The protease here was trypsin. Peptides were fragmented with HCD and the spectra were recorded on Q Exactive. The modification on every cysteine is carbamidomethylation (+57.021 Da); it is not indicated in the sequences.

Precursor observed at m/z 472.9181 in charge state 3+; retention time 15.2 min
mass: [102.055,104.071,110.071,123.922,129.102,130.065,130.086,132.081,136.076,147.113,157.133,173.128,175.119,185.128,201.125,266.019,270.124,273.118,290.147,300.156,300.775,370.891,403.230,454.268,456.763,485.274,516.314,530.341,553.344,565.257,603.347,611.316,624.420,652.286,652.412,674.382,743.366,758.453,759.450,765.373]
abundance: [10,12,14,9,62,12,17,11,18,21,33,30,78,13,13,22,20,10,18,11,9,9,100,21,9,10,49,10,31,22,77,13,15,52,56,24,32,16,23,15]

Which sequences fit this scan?
KIDGAGSNASILDR [99%]

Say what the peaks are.
403.230 = y3, 175.119 = y1, 603.347 = y5, 516.314 = y4, 743.366 = b8, 674.382 = y6, 290.147 = y2, 611.316 = b7-H2O, 273.118 = y2-NH3, 485.274 = b5
Likely also present: VRSPIVISSESSR/3 at m/z 472.93, with 553.344 = b5, 565.257 = y5, 652.286 = y6, 652.412 = b6, 765.373 = y7